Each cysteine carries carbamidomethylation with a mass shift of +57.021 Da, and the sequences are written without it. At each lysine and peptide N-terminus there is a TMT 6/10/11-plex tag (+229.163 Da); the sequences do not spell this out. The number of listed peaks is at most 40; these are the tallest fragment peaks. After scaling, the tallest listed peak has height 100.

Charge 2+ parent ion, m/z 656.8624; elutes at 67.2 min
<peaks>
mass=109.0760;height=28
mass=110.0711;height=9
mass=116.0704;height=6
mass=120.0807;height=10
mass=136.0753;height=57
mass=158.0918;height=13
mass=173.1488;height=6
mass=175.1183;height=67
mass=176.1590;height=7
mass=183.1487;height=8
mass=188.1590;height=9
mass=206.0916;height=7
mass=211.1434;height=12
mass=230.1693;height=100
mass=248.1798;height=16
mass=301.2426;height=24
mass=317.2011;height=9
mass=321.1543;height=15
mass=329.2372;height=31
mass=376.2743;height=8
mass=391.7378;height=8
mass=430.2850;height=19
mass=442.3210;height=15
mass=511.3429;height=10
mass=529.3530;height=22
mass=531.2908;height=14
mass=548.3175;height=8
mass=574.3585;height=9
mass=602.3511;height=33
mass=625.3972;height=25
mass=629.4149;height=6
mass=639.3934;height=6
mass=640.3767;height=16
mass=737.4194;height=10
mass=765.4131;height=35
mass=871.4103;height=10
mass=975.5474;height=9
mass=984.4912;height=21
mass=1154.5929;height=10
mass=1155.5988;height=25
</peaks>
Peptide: VLCYPLYR [near certain]
Modifications: only the fixed ones; Share of listed intensity explained: 65%; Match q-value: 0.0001; Source protein: Protein SHQ1 homolog (Shq1, Q7TMX5); Residues: 330-337; Species: Mus musculus; Precursor neutral mass: 1311.710 Da; Order not shown by the fragments: P5-L6
Peaks accounted for:
<peaks>
mass=109.0760;height=28 (none)
mass=110.0711;height=9 (none)
mass=116.0704;height=6 (none)
mass=120.0807;height=10 (none)
mass=136.0753;height=57 (immonium Y)
mass=158.0918;height=13 (y1-NH3)
mass=173.1488;height=6 (none)
mass=175.1183;height=67 (y1)
mass=176.1590;height=7 (none)
mass=183.1487;height=8 (internal PL-CO)
mass=188.1590;height=9 (none)
mass=206.0916;height=7 (none)
mass=211.1434;height=12 (internal PL)
mass=230.1693;height=100 (whole tag)
mass=248.1798;height=16 (none)
mass=301.2426;height=24 (a1)
mass=317.2011;height=9 (none)
mass=321.1543;height=15 (y2-NH3)
mass=329.2372;height=31 (b1)
mass=376.2743;height=8 (none)
mass=391.7378;height=8 (none)
mass=430.2850;height=19 (none)
mass=442.3210;height=15 (b2)
mass=511.3429;height=10 (none)
mass=529.3530;height=22 (none)
mass=531.2908;height=14 (y4-NH3)
mass=548.3175;height=8 (y4)
mass=574.3585;height=9 (a3)
mass=602.3511;height=33 (b3)
mass=625.3972;height=25 (none)
mass=629.4149;height=6 (none)
mass=639.3934;height=6 (none)
mass=640.3767;height=16 (none)
mass=737.4194;height=10 (a4)
mass=765.4131;height=35 (b4)
mass=871.4103;height=10 (y6)
mass=975.5474;height=9 (b6)
mass=984.4912;height=21 (y7)
mass=1154.5929;height=10 (none)
mass=1155.5988;height=25 (none)
</peaks>

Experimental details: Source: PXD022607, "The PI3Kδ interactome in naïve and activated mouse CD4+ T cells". Origin (species): Mus musculus. Conditions of this sample: material: CD4+ T cell blasts; extract: streptavidin affinity purification; mixed: p110δ-AviTag vs control pull-down, unstimulated vs TCR-stimulated. The enzyme used for digestion was trypsin. Peptides were fragmented with HCD and the spectra were recorded on Q Exactive Plus.